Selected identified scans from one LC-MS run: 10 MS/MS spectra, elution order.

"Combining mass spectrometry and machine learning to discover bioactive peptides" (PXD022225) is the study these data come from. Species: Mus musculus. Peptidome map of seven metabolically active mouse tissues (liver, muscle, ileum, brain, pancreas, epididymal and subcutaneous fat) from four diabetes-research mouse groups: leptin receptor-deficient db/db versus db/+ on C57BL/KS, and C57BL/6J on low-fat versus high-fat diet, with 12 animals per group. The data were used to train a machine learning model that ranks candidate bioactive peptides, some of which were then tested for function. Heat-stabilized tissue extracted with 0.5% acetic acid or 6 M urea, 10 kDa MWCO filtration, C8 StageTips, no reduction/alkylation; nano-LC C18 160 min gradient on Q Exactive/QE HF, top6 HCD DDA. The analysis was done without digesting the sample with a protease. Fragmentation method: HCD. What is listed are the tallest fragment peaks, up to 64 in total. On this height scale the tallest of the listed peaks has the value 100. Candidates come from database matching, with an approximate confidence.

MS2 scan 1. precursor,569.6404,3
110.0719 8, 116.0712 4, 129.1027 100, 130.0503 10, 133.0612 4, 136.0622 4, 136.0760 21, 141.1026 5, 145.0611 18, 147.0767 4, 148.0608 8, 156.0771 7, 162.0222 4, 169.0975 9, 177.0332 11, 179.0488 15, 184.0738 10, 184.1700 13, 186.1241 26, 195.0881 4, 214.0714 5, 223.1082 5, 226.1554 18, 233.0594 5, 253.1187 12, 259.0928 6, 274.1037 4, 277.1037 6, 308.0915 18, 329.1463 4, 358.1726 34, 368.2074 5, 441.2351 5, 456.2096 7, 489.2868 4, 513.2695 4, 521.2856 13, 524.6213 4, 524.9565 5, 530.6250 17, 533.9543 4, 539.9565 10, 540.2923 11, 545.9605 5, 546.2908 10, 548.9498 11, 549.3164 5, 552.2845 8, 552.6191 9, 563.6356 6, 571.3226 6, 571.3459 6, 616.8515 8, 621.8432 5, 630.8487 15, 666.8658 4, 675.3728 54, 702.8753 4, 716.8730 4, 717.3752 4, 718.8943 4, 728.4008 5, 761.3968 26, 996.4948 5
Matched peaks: immonium Y = 136.0760, b2-NH3 = 169.0975, b2 = 186.1241, y2 = 253.1187, b4 = 358.1726, precursor-H2O(3+) = 563.6356, y12-NH3(2+) = 666.8658, y12(2+) = 675.3728, b14-H2O(2+) = 718.8943, y14(2+) = 761.3968, y9 = 996.4948
Ranking:
- GKGDPKKPRGKMSSYA (confidence 90%)

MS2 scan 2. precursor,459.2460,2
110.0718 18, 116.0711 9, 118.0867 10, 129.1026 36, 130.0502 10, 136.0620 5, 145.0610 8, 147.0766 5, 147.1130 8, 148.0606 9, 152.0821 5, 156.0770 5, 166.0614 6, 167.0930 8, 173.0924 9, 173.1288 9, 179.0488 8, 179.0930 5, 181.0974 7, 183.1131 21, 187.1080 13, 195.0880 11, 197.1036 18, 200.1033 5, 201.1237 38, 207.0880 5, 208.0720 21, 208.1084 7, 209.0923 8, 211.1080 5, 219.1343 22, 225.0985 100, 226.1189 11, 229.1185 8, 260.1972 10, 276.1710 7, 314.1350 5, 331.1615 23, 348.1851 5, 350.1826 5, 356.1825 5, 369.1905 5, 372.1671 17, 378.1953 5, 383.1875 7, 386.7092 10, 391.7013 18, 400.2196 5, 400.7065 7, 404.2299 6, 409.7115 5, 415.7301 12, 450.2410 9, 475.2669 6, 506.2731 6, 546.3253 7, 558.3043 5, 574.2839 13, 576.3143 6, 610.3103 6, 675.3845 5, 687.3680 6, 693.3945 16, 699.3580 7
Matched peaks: immonium H = 110.0718, y1 = 118.0867, internal-AT = 173.0924, a2 = 197.1036, internal-QA = 200.1033, y2-H2O = 201.1237, b2-H2O = 207.0880, y2 = 219.1343, b2 = 225.0985, internal-FK = 276.1710, b6(2+) = 350.1826, b3 = 372.1671, b7-H2O(2+) = 391.7013, y4-H2O = 400.2196, b7(2+) = 400.7065, internal-FKQ = 404.2299, y7(2+) = 415.7301, precursor-H2O(2+) = 450.2410, internal-FKQA = 475.2669, y5 = 546.3253, b5-H2O = 610.3103, y6-H2O = 675.3845, y6 = 693.3945, b6 = 699.3580
Ranking:
- SHFKQATV (confidence 99%)

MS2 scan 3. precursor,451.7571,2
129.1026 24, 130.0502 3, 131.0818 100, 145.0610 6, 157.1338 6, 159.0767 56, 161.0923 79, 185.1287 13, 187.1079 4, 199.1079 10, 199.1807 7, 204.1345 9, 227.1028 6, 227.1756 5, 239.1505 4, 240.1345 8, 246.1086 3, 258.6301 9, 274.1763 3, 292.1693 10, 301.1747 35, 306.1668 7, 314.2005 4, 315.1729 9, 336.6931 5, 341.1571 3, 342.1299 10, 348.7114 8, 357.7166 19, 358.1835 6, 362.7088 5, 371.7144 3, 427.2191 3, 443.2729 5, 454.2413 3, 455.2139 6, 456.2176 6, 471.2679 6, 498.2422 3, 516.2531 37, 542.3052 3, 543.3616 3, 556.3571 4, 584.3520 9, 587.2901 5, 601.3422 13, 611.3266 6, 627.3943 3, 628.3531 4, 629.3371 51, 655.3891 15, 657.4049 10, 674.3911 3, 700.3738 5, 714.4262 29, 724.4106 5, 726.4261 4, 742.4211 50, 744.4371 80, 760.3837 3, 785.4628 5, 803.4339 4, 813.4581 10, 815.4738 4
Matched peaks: a2 = 131.0818, internal-IA-CO = 157.1338, b2 = 159.0767, y2 = 161.0923, internal-IA = 185.1287, internal-II-CO = 199.1807, internal-II = 227.1756, b3 = 246.1086, b5(2+) = 258.6301, y3 = 274.1763, b6-H2O(2+) = 306.1668, b6(2+) = 315.1729, internal-SNR = 358.1835, b7-H2O(2+) = 362.7088, b7(2+) = 371.7144, internal-SNRI = 471.2679, b5-H2O = 498.2422, b5 = 516.2531, y5 = 543.3616, a6 = 601.3422, b6-H2O = 611.3266, b6 = 629.3371, y6 = 657.4049, a7 = 714.4262, b7-H2O = 724.4106, y7-H2O = 726.4261, b7 = 742.4211, y7 = 744.4371, a8 = 785.4628, b8 = 813.4581, y8 = 815.4738
Ranking:
- SASNRIIAA (confidence 99%)

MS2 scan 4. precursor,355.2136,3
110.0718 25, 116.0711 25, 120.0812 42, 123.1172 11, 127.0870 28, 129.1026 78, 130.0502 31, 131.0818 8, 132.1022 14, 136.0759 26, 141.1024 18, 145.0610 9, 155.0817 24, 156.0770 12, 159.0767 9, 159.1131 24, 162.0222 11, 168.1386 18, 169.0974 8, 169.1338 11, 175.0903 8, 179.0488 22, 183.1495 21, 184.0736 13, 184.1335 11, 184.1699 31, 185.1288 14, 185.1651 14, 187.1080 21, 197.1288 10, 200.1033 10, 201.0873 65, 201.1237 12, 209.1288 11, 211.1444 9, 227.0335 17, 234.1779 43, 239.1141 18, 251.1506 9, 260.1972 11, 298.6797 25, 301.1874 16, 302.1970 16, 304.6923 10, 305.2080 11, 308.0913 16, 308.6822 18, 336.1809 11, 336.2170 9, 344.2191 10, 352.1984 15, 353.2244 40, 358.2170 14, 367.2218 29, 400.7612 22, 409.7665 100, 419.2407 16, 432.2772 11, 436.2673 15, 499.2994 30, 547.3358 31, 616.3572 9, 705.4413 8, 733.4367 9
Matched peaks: immonium Y = 136.0759, y2-H2O = 200.1033, y2-NH3 = 201.0873, b5-H2O(2+) = 308.6822, b6-H2O(2+) = 358.2170, b6(2+) = 367.2218, b3 = 419.2407, b4 = 547.3358, b5-H2O = 616.3572, a6 = 705.4413, b6 = 733.4367
Ranking:
- RVYKSVIQA (confidence 90%)

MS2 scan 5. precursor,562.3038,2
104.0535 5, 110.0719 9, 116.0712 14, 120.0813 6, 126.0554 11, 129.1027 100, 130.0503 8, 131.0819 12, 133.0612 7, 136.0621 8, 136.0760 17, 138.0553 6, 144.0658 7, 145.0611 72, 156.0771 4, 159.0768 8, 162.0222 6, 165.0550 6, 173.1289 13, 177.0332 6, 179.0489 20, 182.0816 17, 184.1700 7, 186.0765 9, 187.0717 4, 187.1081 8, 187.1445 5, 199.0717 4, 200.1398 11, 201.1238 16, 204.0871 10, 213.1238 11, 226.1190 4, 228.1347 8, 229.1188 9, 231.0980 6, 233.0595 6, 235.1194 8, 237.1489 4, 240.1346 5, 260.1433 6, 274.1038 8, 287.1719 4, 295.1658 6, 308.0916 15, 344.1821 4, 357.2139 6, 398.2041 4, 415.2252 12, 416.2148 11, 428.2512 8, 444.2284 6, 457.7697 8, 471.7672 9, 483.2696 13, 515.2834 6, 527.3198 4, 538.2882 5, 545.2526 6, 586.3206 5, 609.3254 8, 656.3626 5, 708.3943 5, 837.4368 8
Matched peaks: a2 = 131.0819, immonium Y = 136.0760, b2 = 159.0768, y1 = 182.0816, b3 = 287.1719, y2 = 295.1658, internal-KEV = 357.2139, b4-H2O = 398.2041, b8(2+) = 415.2252, b4 = 416.2148, internal-AKEV = 428.2512, b9(2+) = 471.7672, y8(2+) = 483.2696, b5 = 515.2834, y4 = 538.2882, b6 = 586.3206, y5 = 609.3254, y6 = 708.3943, y7 = 837.4368
Ranking:
- SAKEVAKDLY (confidence 99%)

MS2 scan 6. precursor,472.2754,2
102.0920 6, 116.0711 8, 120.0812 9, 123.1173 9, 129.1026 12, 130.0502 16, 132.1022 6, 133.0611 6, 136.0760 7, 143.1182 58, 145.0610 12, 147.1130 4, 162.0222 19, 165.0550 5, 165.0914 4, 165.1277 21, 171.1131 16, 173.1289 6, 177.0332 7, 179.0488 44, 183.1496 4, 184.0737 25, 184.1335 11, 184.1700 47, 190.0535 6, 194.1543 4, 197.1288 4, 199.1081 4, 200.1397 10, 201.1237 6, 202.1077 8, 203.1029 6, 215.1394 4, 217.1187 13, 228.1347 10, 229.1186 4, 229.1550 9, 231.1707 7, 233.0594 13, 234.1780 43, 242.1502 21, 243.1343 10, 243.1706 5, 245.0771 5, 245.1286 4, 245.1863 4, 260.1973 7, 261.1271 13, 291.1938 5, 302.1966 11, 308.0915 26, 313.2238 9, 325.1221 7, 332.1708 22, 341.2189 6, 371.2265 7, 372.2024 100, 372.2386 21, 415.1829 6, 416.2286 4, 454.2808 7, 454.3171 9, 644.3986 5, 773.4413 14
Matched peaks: y1-H2O = 129.1026, a2 = 143.1182, y1 = 147.1130, b2 = 171.1131, y2-NH3 = 243.1706, y2 = 260.1973, b4 = 415.1829, y6 = 644.3986, y7 = 773.4413
Ranking:
- GIEDVAVLK (confidence 90%)

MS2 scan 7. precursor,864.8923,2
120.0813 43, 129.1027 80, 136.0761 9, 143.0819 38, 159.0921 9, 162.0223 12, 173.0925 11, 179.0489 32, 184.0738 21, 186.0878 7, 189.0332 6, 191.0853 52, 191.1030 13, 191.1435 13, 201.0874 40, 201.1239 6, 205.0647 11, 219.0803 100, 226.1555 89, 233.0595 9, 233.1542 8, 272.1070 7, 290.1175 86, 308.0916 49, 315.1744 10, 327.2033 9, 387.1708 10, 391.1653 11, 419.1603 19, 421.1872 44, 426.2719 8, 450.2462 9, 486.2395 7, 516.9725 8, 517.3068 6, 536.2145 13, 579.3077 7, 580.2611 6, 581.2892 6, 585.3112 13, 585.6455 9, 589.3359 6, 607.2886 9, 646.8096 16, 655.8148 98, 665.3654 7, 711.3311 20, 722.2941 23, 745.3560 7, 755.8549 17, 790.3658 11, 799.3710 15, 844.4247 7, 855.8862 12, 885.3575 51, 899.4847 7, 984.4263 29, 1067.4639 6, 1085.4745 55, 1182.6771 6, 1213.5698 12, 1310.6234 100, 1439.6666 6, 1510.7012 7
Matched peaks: immonium Y = 136.0761, immonium W = 159.0921, internal-AE-CO = 173.0925, a2 = 191.0853, internal-AE = 201.0874, internal-TV = 201.1239, b2 = 219.0803, internal-PK = 226.1555, b3-H2O = 272.1070, b3 = 290.1175, internal-PKT = 327.2033, a4 = 391.1653, b4 = 419.1603, y3 = 421.1872, internal-PKTV = 426.2719, y4 = 536.2145, internal-PKTVY = 589.3359, y9(2+) = 607.2886, y10-H2O(2+) = 646.8096, y10(2+) = 655.8148, y11-H2O(2+) = 711.3311, y5 = 722.2941, b7 = 745.3560, y12(2+) = 755.8549, b13(2+) = 790.3658, b8 = 844.4247, precursor-H2O(2+) = 855.8862, y6 = 885.3575, y7 = 984.4263, y8-H2O = 1067.4639, y8 = 1085.4745, y9 = 1213.5698, y10 = 1310.6234, y11 = 1439.6666, y12 = 1510.7012
Ranking:
- SMAEPKTVYWDRDM (confidence 99%)

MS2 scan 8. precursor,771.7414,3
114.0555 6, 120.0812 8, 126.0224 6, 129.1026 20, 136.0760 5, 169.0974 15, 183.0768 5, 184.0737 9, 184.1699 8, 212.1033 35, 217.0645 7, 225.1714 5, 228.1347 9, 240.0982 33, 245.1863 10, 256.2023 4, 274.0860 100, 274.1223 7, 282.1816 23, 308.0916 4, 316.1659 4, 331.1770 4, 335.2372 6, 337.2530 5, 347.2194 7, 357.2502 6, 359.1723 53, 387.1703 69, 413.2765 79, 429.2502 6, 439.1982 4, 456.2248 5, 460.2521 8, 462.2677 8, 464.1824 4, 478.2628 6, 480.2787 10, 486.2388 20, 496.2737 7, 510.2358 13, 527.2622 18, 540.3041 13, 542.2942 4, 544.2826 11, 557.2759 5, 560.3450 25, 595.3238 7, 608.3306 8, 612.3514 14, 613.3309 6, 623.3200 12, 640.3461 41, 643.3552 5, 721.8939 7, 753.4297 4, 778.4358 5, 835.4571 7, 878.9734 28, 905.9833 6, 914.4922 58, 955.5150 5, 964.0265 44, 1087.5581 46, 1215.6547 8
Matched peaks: b1 = 114.0555, b2 = 217.0645, internal-NL = 228.1347, b3 = 274.0860, internal-CGL = 274.1223, a4 = 359.1723, b4 = 387.1703, y4 = 460.2521, b5 = 486.2388, y10(2+) = 544.2826, b6 = 557.2759, y11(2+) = 608.3306, y13(2+) = 721.8939, y14(2+) = 778.4358, y15(2+) = 835.4571, y16(2+) = 878.9734, y17-NH3(2+) = 905.9833, y17(2+) = 914.4922, y18-NH3(2+) = 955.5150, y18(2+) = 964.0265, y10 = 1087.5581, y11 = 1215.6547
Ranking:
- [Acetyl]-ACGLVASNLNLKPGECLKVRGE (confidence 99%)

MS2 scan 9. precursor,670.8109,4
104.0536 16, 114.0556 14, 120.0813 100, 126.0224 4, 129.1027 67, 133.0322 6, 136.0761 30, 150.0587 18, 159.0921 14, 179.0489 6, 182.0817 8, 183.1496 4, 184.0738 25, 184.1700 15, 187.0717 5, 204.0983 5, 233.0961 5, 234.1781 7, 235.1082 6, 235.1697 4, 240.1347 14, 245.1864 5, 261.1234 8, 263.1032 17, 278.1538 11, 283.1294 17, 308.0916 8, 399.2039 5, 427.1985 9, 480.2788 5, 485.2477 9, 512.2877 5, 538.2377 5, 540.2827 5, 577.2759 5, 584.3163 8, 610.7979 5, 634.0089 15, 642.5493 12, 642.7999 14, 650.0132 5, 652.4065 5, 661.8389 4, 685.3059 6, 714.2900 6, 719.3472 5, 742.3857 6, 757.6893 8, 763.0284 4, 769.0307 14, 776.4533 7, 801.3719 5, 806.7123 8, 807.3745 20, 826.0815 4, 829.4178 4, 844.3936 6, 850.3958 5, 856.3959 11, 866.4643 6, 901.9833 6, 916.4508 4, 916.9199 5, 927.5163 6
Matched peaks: immonium M = 104.0536, b1 = 114.0556, immonium F = 120.0813, immonium Y = 136.0761, y1 = 150.0587, immonium W = 159.0921, internal-FD-CO = 235.1082, b2 = 261.1234, internal-FD = 263.1032, y2 = 278.1538, internal-VDRN = 485.2477, y4 = 538.2377, y20(4+) = 642.5493, y20(4+) iso1 = 642.7999, y5 = 685.3059, y18(3+) = 769.0307, y19(3+) = 807.3745, b20(3+) = 844.3936, y20(3+) = 856.3959, y14(2+) = 916.9199
Ranking:
- [Acetyl]-AFDGTWKVDRNENYEKFMEKM (confidence 90%)

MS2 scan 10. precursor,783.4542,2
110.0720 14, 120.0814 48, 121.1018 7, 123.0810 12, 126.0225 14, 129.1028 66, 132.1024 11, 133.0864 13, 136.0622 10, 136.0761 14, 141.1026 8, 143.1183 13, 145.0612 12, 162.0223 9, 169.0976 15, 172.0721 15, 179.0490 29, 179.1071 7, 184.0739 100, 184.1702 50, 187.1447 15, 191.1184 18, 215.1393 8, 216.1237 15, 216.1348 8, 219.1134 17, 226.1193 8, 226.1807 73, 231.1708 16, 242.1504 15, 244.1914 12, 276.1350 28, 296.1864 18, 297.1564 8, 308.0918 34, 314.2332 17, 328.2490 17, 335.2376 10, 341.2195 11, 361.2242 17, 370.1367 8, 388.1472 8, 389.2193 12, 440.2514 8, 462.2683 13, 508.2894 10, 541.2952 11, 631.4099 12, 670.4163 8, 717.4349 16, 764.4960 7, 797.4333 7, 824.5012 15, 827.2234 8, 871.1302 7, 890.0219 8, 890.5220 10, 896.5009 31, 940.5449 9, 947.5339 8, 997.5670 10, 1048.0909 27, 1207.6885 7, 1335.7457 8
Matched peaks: immonium H = 110.0720, immonium F = 120.0814, y1 = 132.1024, a2 = 191.1184, b2 = 219.1134, y2 = 231.1708, b3 = 276.1350, y3-H2O = 341.2195, a4 = 361.2242, b4 = 389.2193, internal-PTLQ = 440.2514, y6 = 670.4163, b8 = 797.4333, b9 = 896.5009, b12 = 1207.6885, b13 = 1335.7457
Ranking:
- AFGILASHVPTLQVL (confidence 99%)